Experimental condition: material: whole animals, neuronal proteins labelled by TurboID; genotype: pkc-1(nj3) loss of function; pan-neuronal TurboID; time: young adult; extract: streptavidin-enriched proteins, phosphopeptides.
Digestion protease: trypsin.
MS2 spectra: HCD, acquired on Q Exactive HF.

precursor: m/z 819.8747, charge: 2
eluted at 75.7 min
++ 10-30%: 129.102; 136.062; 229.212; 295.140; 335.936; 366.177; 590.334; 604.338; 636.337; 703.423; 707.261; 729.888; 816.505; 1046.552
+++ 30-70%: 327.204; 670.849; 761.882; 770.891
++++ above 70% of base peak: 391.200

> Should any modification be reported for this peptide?
Yes. Modification(s): phosphorylation on S3 and oxidation on M13.

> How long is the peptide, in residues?
The peptide has 14 residues.

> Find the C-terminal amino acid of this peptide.
Lysine (K).

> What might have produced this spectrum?
EAS(ph)PQDDLLAKPM(ox)K
Certainty: 99%

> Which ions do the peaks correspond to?
- 391.200: y3
- 670.849: y12-H3PO4++
- 770.891: parent-H3PO4++
- 327.204: y3-CH4SO
- 604.338: y11-CH4SO++
- 590.334: y5
- 816.505: y7
- 703.423: y6
- 636.337: y11++
- 129.102: y1-H2O
- 1046.552: y9

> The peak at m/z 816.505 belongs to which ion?
m/z 816.505: y7, the last 7 residues (LLAKPMK), charge 1+.